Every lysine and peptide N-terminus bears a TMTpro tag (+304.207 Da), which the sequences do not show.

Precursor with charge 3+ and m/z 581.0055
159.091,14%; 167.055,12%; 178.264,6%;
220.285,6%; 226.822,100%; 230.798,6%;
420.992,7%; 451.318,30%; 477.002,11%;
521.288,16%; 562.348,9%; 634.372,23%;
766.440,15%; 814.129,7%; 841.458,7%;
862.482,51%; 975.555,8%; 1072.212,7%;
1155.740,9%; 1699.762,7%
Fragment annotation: 451.318 is y1 +K | 766.440 is y3 +WE | 521.288 is b2 +TD | 634.372 is b3 +I | 862.482 is b5 +ID | 562.348 is y2-H2O | 159.091 is imm W
Match: TDIIDIWEK - 99%
Chemical formula: C68[13C]14H131N13[15N]4O23
Calculated monoisotopic mass: 1739.9955 Da
Matched intensity: 45%
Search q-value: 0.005
Protein: Uncharacterized protein (Bd2922, Q6MJ61)
Location: 319-327
Protein's organism: Bdellovibrio bacteriovorus
Neutral mass: 1739.995 Da
Order not shown by the fragments: T1-D2, I4-D5, W7-E8

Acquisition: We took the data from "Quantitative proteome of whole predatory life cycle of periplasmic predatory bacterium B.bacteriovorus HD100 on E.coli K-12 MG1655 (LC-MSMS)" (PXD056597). Organism: Bdellovibrio bacteriovorus HD100. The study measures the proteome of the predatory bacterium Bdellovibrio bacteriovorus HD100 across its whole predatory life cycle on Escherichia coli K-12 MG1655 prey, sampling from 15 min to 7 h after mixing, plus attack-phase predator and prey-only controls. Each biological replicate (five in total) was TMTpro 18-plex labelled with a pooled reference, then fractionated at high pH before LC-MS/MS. Recorded for this sample: strain: HD100 and K-12 MG1655; material: cell pellet; genotype: wild type; medium: Ca/HEPES buffer. Digestion of the proteins employed trypsin. The spectra were recorded on Orbitrap Fusion Lumos.